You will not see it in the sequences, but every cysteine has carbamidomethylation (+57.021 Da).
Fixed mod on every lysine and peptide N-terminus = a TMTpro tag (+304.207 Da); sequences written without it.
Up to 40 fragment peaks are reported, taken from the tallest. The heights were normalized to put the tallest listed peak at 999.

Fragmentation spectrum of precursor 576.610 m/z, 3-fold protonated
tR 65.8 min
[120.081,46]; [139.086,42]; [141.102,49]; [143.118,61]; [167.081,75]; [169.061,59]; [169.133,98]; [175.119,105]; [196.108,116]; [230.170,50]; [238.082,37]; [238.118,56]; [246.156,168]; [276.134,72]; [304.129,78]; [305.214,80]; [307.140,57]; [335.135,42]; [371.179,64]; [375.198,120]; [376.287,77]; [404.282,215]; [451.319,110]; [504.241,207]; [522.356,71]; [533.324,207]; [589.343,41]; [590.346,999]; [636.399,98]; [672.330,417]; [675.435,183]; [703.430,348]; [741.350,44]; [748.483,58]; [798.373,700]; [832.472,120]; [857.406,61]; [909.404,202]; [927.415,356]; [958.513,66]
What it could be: {"VEGIEGS[Phospho]PAEEAR": "confident, 99%"}
Calculated monoisotopic mass: 1726.8100 Da | Matched intensity: 74% | Cleavages seen: 10 of 12 | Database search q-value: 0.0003 | Organism: Rattus norvegicus | Order not shown by the fragments: G6-S7, P8-A9
Peaks accounted for: 590.346 -> b3, 798.373 -> y8-H3PO4, 672.330 -> y6, 927.415 -> y9-H3PO4, 703.430 -> b4, 404.282 -> b1, 533.324 -> b2, 504.241 -> y4, 675.435 -> a4, 246.156 -> y2, 375.198 -> y3, 832.472 -> b5, 175.119 -> y1, 305.214 -> whole tag, 376.287 -> a1, 958.513 -> b7-H3PO4, 371.179 -> y7-H3PO4^2, 741.350 -> y7-H3PO4

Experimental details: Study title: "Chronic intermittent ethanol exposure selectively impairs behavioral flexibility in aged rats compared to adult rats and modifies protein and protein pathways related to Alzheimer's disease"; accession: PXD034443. Material from Rattus norvegicus was analysed. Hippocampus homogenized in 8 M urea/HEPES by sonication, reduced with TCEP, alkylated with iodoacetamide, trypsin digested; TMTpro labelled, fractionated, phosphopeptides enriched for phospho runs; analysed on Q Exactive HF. The digest was prepared with trypsin. MS used: Q Exactive HF.